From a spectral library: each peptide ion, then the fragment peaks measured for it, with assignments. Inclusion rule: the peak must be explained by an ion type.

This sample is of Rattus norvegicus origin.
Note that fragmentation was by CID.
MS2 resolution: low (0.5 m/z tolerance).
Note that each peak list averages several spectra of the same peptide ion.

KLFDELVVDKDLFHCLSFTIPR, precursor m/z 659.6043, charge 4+
```
486.40;23 (y_4)
487.40;7 (y_4 M+1)
504.40;7 (b_4)
537.40;11 (y_9²⁺)
602.00;46 (b_15³⁺)
633.50;34 (y_5)
634.40;12 (y_5 M+1)
708.30;6 (b_12²⁺)
720.40;46 (y_6)
721.50;14 (y_6 M+1)
725.10;11 (y_12²⁺)
746.40;12 (b_6)
799.10;51 (y_20³⁺)
833.50;21 (y_7)
834.60;10 (y_7 M+1)
836.80;100 (y_21³⁺)
845.40;17 (b_7)
846.60;19 (y_14²⁺)
850.60;7 (b_14²⁺)
896.20;17 (y_15²⁺)
936.50;22 (y_8)
937.50;9 (y_8 M+1)
944.50;6 (b_8)
945.60;9 (y_16²⁺)
1059.50;8 (b_9)
```
Probability: 99%

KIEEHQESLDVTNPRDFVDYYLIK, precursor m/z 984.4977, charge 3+
```
699.40;30 (y_5)
872.10;95 (y_14²⁺)
894.40;22 (b_7)
929.70;17 (y_15²⁺)
941.90;41 (y_23³⁺)
946.40;24 (b_16²⁺)
1029.70;16 (y_17²⁺)
1094.20;24 (y_18²⁺)
1127.30;100 (b_19²⁺)
1208.70;42 (b_20²⁺)
1209.50;67 (b_10)
1210.60;23 (b_10 M+1)
1226.50;43 (y_20²⁺)
1290.30;61 (b_21²⁺)
1346.80;76 (b_22²⁺)
1403.40;41 (b_23²⁺)
```
Probability: 99%